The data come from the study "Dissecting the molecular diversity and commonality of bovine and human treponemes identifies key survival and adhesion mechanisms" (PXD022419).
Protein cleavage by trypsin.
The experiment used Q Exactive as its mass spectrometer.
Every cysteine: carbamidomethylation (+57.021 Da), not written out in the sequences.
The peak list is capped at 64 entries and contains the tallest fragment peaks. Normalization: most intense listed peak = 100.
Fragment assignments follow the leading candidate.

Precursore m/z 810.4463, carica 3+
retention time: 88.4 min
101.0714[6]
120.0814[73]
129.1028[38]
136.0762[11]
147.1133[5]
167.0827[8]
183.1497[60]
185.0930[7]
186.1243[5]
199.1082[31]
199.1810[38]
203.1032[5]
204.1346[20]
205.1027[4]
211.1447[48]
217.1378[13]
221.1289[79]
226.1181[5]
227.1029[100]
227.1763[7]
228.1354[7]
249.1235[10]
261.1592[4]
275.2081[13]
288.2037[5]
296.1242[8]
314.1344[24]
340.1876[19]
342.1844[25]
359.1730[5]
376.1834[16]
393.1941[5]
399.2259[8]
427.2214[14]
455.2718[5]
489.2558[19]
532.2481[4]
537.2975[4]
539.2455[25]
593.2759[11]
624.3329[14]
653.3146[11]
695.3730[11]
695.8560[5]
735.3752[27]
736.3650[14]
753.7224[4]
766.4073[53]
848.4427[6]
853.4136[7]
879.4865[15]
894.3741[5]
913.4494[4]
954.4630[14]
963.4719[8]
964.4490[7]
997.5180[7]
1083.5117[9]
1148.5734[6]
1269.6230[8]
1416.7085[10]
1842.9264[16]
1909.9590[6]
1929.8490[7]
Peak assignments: 147.1133 -> y(1), 204.1346 -> y(2), 376.1834 -> y(4), 539.2455 -> y(5), 735.3752 -> y(7), 848.4427 -> y(8), 963.4719 -> y(9), 1148.5734 -> y(11), 695.8560 -> y(13) 2+, 227.1763 -> b(2), 129.1028 -> y(1)-H2O, 186.1243 -> y(2)-H2O, 199.1810 -> a(2), 136.0762 -> imm(Y)
Best candidate: LIPLMILNMLEGKDLPVYGDGK (prob. 90%)
Modifications: none | Mass error: +2.5 ppm | Explained intensity: 20% | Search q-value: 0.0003 | Neutral mass: 2428.317 Da
Probable second peptide in the scan: TFPEIPSEIFENFIAASFDKK (3+, m/z 810.75): 249.1235 -> b(2), 275.2081 -> y(2), 624.3329 -> y(5), 695.3730 -> y(6), 766.4073 -> y(7), 1416.7085 -> y(12), 1842.9264 -> y(16)